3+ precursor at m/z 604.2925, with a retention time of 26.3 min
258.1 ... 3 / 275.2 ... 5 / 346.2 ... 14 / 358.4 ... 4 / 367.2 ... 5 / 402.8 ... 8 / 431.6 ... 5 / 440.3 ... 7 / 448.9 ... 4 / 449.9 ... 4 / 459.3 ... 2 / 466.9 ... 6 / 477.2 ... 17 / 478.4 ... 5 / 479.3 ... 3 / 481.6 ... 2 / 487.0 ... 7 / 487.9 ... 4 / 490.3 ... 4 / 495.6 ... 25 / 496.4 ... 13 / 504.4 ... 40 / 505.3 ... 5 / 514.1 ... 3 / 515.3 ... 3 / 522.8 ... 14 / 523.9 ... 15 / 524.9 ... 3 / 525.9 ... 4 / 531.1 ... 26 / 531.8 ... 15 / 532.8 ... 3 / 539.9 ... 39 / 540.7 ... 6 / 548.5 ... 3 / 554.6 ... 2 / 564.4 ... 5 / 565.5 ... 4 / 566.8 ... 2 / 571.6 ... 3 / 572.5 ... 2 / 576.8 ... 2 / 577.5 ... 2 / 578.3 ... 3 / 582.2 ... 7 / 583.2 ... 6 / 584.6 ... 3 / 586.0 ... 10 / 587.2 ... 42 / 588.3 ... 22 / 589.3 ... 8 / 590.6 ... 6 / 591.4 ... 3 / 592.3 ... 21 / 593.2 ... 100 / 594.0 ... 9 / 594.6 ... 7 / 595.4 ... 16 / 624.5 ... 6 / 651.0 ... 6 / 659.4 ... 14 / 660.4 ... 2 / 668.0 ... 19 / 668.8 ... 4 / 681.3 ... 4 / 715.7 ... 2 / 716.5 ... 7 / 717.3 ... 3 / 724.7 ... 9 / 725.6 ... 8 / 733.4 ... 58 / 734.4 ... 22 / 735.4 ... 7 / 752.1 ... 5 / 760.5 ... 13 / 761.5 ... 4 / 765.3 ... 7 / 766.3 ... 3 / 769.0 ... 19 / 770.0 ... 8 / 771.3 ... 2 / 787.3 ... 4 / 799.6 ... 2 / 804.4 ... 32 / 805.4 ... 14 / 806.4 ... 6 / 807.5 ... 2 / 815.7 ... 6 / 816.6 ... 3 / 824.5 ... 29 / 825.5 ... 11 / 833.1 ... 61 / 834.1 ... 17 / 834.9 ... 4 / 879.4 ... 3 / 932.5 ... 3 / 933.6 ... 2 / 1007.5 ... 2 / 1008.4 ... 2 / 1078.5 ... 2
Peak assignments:
y2: 275.2
y3: 346.2
y4: 477.2
y4 M+1: 478.4
b9 2+: 504.4
y9 2+: 523.9
b10 2+: 539.9
b5: 564.4
y5-H2O: 587.2
b12 2+: 668.0
y6 or b13 2+: 733.4
b7: 765.3
b7 M+1: 766.3
b14 2+: 769.0
y7: 804.4
y7 M+1: 805.4
b15 2+: 833.1
b8: 879.4
y8: 932.5
y8 M+1: 933.6
b9: 1007.5
b9 M+1: 1008.4
b10: 1078.5
Proposed peptide: VNHVNSNNQAQQMAQK - almost certain, 99%
Chemical formula: C72H119N27O26S; Error: +0.9 ppm; Share of listed intensity explained: 39%; Bond coverage: 9 of 15; Neutral mass: 1809.856 Da; Termini: one end was not made by the enzyme

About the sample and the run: Organisms in this study: Streptococcus agalactiae FSL S3-026 and Streptococcus dysgalactiae subsp. equisimilis SK1249. Digestion enzyme: trypsin. Fragment m/z values are accurate only to about 0.5.